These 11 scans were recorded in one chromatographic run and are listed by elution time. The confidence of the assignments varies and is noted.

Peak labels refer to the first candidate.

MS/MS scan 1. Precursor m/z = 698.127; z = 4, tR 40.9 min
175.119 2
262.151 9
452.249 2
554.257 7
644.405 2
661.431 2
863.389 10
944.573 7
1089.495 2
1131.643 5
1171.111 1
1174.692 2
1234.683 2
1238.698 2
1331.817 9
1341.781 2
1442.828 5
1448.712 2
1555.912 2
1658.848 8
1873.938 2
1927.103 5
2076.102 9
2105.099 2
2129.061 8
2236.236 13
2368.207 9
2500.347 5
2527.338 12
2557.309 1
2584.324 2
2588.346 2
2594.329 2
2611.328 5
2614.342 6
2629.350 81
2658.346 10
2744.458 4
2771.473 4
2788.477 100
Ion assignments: 175.119: y_1 +R; 262.151: y_2 +S; 554.257: y_4 +YE; 863.389: y_7 +PPD; 1448.712: y_12; 1658.848: y_14 +PI; 1873.938: y_16 +SQ; 2129.061: y_19 +PGT; 661.431: b_3 +[TMTpro]-TVR; 1131.643: b_8; 1341.781: b_10 +PI; 1442.828: b_11 +T; 1555.912: b_12 +L; 1927.103: b_15 +QSR; 2236.236: b_18 +PPD; 1089.495: y_9-NH3; 644.405: b_3-NH3
Candidate sequences: {"[TMTpro]-TVRPGTSQPITLQSRPPDYESR": "90%"}

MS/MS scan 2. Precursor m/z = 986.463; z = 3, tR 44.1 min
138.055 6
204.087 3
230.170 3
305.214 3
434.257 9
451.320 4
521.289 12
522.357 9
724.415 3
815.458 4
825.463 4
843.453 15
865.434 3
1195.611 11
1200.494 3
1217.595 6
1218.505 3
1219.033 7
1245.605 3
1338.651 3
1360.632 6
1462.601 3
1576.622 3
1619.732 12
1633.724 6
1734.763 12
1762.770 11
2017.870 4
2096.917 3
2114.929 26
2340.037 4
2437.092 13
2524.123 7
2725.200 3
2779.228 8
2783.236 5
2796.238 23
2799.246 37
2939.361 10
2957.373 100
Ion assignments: 451.320: y_1 +K[TMTpro]; 522.357: y_2 +A; 724.415: y_4 +SD; 825.463: y_5 +T; 1195.611: y_9; 1734.763: y_14; 2017.870: y_17 +PAD; 2114.929: y_18 +P; 2340.037: y_20 +PQ; 2437.092: y_21 +P; 2524.123: y_22 +S; 434.257: b_1 +[TMTpro]-E; 521.289: b_2 +S; 843.453: b_5 +PPQ; 1360.632: b_10; 1633.724: b_13 +GSE; 1762.770: b_14 +E; 2096.917: y_18-H2O; 815.458: a_5; 2957.373: prec; 305.214: whole tag
Candidate sequences: {"[TMTpro]-ESPPQPPADDGSEEPGSETSDAK[TMTpro] and a sodium ion in place of a proton (+21.982 Da), position not fixed by the fragments": "90%"}

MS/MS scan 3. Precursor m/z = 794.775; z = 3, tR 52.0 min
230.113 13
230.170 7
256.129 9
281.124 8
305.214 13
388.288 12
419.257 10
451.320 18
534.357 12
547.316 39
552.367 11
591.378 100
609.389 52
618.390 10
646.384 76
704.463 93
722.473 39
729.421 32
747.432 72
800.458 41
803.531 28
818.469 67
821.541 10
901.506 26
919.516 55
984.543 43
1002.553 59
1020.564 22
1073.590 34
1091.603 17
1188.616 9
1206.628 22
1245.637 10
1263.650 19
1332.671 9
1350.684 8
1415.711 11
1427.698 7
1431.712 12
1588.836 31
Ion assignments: none
Candidate sequences: unassigned

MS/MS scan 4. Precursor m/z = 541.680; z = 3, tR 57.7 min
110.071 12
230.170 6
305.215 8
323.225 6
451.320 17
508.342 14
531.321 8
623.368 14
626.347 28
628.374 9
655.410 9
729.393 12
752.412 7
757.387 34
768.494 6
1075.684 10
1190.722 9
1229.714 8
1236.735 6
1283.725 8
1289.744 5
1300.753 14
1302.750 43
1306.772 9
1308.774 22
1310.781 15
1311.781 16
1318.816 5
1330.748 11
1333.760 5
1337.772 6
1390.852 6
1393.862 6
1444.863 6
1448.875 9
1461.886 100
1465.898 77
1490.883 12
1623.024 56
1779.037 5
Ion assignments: 451.320: y_1 +K[TMTpro]; 655.410: y_3 +GF; 768.494: y_4 +L; 1075.684: y_7 +PPL; 531.321: b_2-NH3; 628.374: b_3-NH3; 1623.024: prec; 305.215: whole tag
Candidate sequences: {"[TMTpro]-SRPPLLGFK[TMTpro]": "85%"}

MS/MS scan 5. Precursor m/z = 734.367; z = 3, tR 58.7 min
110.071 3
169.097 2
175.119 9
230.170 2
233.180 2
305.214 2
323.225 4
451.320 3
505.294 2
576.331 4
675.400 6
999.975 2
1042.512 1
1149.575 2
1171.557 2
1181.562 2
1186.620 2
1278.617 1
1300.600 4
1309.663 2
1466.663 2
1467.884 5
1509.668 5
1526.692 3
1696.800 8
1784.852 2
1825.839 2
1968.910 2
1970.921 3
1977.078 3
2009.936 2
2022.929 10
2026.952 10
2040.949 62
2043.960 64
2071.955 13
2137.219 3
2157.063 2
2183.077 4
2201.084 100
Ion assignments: 175.119: y_1 +R; 1149.575: y_11; 1300.600: y_12 +E[Cation:Na]; 1526.692: y_14 +PE; 1696.800: y_16 +AV; 1825.839: y_17 +E; 505.294: b_2 +[TMTpro]-AE; 576.331: b_3 +A; 675.400: b_4 +V; 1181.562: b_8; 1784.852: b_15; 1509.668: y_14-NH3; 2201.084: prec; 305.214: whole tag
Candidate sequences: {"[TMTpro]-AEAVPEEEASSSVATLER and a sodium ion in place of a proton (+21.982 Da), position not fixed by the fragments": "90%"}

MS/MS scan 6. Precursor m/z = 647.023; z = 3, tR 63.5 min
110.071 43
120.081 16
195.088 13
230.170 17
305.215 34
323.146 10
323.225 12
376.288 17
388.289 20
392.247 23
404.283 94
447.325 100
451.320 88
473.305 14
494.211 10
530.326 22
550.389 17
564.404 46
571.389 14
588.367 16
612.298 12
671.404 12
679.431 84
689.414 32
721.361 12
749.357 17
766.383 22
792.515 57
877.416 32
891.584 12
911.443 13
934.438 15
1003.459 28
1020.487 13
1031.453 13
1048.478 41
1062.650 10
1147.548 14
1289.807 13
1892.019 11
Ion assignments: 451.320: y_1 +K[TMTpro]; 564.404: y_2 +I; 679.431: y_3 +D; 792.515: y_4 +L; 891.584: y_5 +V; 1062.650: y_7 +GN; 404.283: b_1 +[TMTpro]-V; 612.298: b_3 +C[Trioxidation]G; 749.357: b_4 +H; 877.416: b_5 +Q; 934.438: b_6 +G; 1048.478: b_7 +N; 1147.548: b_8 +V; 1031.453: b_7-NH3; 376.288: a_1; 721.361: a_4; 1020.487: a_7; 195.088: internal GH; 323.146: internal GHQ; 110.071: imm H; 305.215: whole tag
Candidate sequences: {"[TMTpro]-VC[Trioxidation]GHQGNVLDIK[TMTpro]": "90%"}

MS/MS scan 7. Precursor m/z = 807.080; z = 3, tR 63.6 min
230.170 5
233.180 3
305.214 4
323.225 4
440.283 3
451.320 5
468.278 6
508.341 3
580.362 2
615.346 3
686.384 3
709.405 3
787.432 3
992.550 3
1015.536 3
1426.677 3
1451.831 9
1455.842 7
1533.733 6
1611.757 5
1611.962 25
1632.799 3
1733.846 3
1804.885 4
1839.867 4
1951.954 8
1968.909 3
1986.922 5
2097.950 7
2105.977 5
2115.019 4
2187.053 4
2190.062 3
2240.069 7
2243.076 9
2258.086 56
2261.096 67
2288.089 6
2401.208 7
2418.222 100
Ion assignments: 451.320: y_1 +K[TMTpro]; 580.362: y_2 +E; 709.405: y_3 +E; 1533.733: y_12; 1632.799: y_13 +V; 1733.846: y_14 +T; 1804.885: y_15 +A; 1951.954: y_16 +F; 468.278: b_1 +[TMTpro]-Y; 615.346: b_2 +F; 686.384: b_3 +A; 787.432: b_4 +T; 1426.677: b_11; 1611.757: b_13 +AN; 1839.867: b_15 +VE; 1968.909: b_16 +E; 440.283: a_1; 305.214: whole tag
Candidate sequences: {"[TMTpro]-YFATVSGSASEANVEEK[TMTpro] + a sodium ion in place of a proton (+21.982 Da) (site open)": "90%"}

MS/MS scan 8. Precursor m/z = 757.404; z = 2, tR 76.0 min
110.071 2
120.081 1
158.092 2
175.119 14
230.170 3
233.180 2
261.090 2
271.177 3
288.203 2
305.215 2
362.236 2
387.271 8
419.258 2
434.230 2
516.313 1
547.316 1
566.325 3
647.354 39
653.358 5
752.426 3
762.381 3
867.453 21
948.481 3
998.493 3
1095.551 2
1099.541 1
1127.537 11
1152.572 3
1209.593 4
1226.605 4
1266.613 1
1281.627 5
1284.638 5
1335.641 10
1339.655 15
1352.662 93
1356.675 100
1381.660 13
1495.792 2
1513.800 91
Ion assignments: 175.119: y_1 +R; 288.203: y_2 +L; 387.271: y_3 +V; 516.313: y_4 +E; 647.354: y_5 +M; 762.381: y_6 +D; 948.481: y_8 +SV; 1095.551: y_9 +F; 1152.572: y_10 +G; 362.236: b_1 +[TMTpro]-G; 419.258: b_2 +G; 566.325: b_3 +F; 653.358: b_4 +S; 752.426: b_5 +V; 867.453: b_6 +D; 998.493: b_7 +M; 1127.537: b_8 +E; 1226.605: b_9 +V; 158.092: y_1-NH3; 271.177: y_2-NH3; 1099.541: a_8; 1513.800: prec; 120.081: imm F; 305.215: whole tag
Candidate sequences: {"[TMTpro]-GGFSVDMEVLR": "99%"}

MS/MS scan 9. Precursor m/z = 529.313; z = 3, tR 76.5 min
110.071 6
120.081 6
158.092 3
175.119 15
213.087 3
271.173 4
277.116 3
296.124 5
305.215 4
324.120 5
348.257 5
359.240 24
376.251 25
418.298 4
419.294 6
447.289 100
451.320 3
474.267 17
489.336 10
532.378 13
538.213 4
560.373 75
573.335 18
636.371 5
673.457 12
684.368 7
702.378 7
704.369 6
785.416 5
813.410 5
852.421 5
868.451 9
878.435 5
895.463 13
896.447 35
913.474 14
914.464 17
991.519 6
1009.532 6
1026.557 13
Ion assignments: 175.119: y_1 +R; 359.240: y_3 +AL; 474.267: y_4 +D; 573.335: y_5 +V; 702.378: y_6 +E; 785.416: y_7 +T[Dehydrated]; 913.474: y_8 +Q; 1026.557: y_9 +L; 376.251: b_1 +[TMTpro]-A; 447.289: b_2 +A; 560.373: b_3 +I; 673.457: b_4 +L; 158.092: y_1-NH3; 271.173: y_2-NH3; 684.368: y_6-H2O; 895.463: y_8-H2O; 896.447: y_8-NH3; 1009.532: y_9-NH3; 348.257: a_1; 419.294: a_2; 532.378: a_3; 213.087: internal T[Dehydrated]E; 305.215: whole tag
Candidate sequences: {"[TMTpro]-AAILQT[Dehydrated]EVDALR": "85%"}

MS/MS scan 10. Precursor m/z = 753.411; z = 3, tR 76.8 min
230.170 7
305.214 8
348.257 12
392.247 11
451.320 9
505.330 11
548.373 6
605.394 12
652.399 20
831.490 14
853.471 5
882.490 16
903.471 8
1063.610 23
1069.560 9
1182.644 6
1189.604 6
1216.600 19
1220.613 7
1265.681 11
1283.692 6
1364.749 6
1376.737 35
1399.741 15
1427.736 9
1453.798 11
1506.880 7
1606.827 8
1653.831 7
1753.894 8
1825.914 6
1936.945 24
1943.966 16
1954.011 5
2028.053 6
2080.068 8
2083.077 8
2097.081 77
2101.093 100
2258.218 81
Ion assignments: 451.320: y_1 +K[TMTpro]; 548.373: y_2 +P; 605.394: y_3 +G; 831.490: y_5 +PE; 1376.737: y_10; 1606.827: y_12 +TE; 1753.894: y_13 +F; 392.247: b_1 +[TMTpro]-S; 505.330: b_2 +L; 652.399: b_3 +F; 882.490: b_5 +TE; 1427.736: b_10; 1653.831: b_12 +PE; 1399.741: a_10; 2258.218: prec; 305.214: whole tag
Candidate sequences: {"[TMTpro]-SLFTEPSEPLPEGPK[TMTpro] + a sodium ion in place of a proton (+21.982 Da) (site open)": "90%"}

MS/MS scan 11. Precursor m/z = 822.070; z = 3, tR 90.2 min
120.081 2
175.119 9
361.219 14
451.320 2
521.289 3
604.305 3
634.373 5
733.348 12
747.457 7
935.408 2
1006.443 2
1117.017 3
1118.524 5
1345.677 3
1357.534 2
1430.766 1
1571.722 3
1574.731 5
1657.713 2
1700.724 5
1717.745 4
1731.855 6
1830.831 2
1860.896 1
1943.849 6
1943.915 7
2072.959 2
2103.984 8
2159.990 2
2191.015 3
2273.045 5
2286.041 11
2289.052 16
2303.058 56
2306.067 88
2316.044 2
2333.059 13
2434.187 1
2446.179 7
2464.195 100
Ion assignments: none
Candidate sequences: no reliable match

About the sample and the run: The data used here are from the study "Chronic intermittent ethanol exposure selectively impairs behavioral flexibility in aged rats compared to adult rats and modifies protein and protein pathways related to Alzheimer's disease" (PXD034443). Species: Rattus norvegicus. Sample details: material: hippocampus; time: aged (70 weeks old at start); tmt mix: ethanol gavage and water gavage rats; fraction: 1. Proteolysis: trypsin. Mass spectrometer: Q Exactive HF.